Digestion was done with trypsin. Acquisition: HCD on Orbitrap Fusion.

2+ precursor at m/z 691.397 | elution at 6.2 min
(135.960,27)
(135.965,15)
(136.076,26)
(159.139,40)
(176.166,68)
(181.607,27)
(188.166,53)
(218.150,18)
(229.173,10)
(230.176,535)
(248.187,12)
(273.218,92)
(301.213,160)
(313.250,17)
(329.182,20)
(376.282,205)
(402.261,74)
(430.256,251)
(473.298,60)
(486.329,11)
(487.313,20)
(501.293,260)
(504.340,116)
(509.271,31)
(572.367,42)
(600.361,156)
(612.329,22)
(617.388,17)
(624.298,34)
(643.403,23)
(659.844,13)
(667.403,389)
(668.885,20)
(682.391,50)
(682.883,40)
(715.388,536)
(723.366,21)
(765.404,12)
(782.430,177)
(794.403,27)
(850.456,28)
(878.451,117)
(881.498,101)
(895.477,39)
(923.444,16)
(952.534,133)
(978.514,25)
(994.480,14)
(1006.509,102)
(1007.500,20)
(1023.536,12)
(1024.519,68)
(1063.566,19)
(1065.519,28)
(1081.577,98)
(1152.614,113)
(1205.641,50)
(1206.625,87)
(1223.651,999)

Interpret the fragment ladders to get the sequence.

The precursor's neutral mass is 1380.779 Da, given m/z 691.397 and charge 2+.

y fragments, read from the C-terminus, starting with one water and one proton (19.018):
y1 376.282: +357.264 = K(+229.16)
y2 504.340: +128.058 = Q
y3 667.403: +163.063 = Y
y4 782.430: +115.027 = D
y5 881.498: +99.068 = V
y6 952.534: +71.036 = A
y7 1081.577: +129.043 = E
Delta mass, final y ion to intact peptide (MH+): 300.21 = A with the terminal +229.16

b series, N-terminal residue first, counted from a proton (1.007):
b1 301.213: +300.206 = A with the terminal +229.16
b2 430.256: +129.043 = E
b3 501.293: +71.037 = A
b4 600.361: +99.068 = V
b5 715.388: +115.027 = D
b6 878.451: +163.063 = Y
b7 1006.509: +128.058 = Q
From the last b ion to the whole peptide (MH+ - H2O): 357.27 = K(+229.16)

The peptide matched here is [TMT6plex]-AEAVDYQK[TMT6plex]; its mass is calculated as 1380.765 Da.

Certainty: 99%
Annotated peaks: 136.076 is immonium Y, 273.218 is a1, 301.213 is b1, 376.282 is y1, 402.261 is a2, 430.256 is b2, 473.298 is a3, 486.329 is y2-H2O, 487.313 is y2-NH3, 501.293 is b3, 504.340 is y2, 572.367 is a4, 600.361 is b4, 667.403 is y3, 682.391 is precursor-H2O++, 682.883 is precursor-NH3++, 715.388 is b5, 765.404 is y4-NH3, 782.430 is y4, 850.456 is a6, 878.451 is b6, 881.498 is y5, 952.534 is y6, 978.514 is a7, 1006.509 is b7, 1063.566 is y7-H2O, 1081.577 is y7